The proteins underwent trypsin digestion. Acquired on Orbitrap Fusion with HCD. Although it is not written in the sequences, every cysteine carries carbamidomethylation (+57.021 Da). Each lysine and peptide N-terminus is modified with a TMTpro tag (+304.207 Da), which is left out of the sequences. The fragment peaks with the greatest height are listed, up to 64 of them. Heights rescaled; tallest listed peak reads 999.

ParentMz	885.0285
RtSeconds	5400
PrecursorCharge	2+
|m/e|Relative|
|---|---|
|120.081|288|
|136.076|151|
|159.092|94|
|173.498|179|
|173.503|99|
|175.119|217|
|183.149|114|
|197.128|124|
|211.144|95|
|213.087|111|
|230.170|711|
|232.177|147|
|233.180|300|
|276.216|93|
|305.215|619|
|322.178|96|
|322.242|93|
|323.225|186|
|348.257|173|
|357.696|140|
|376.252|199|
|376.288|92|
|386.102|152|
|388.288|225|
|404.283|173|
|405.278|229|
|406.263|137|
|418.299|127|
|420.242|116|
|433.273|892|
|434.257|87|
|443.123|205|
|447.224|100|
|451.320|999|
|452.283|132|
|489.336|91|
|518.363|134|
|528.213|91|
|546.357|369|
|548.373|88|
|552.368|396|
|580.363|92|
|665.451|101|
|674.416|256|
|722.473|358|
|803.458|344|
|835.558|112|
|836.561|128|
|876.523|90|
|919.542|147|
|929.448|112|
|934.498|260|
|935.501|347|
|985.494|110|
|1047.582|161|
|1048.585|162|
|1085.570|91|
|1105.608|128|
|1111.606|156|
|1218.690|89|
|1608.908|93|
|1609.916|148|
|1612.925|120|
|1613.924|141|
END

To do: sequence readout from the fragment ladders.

Converting the precursor at m/z 885.0285 (2+) to neutral mass gives 1768.042 Da.

y ions: C-terminus first, starting mass water plus a proton (19.018):
y1 451.320: +432.302 = K(+304.21)
y2 552.368: +101.048 = T
y3 665.451: +113.083 = L/I
y4 722.473: +57.022 = G
y5 835.558: +113.085 = L/I
From the last y ion to the whole peptide (MH+): 933.49 = a gap, not read here

Beginning at a proton (1.007), read the b ions from the N-terminus:
b1 433.273: +432.266 = Q with the terminal +304.21
b2 546.357: +113.084 = L/I
b3 674.416: +128.059 = Q
b4 803.458: +129.042 = E
b5 934.498: +131.040 = M
b6 1047.582: +113.084 = L/I

matched_peptide = QIQEMLGLTK; calculated_mass = 1768.041 Da. These steps cannot tell L from I.

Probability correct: 99%
Fragment matches: y1 451.32; y2 552.37; y3 665.45; y4 722.47; y5 835.56; b1 433.27; b2 546.36; b3 674.42; b4 803.46; b5 934.50; b6 1047.58; a1 405.28; a2 518.36; p-NH3^2 876.52; intact tag 305.22; b6 13C 1048.59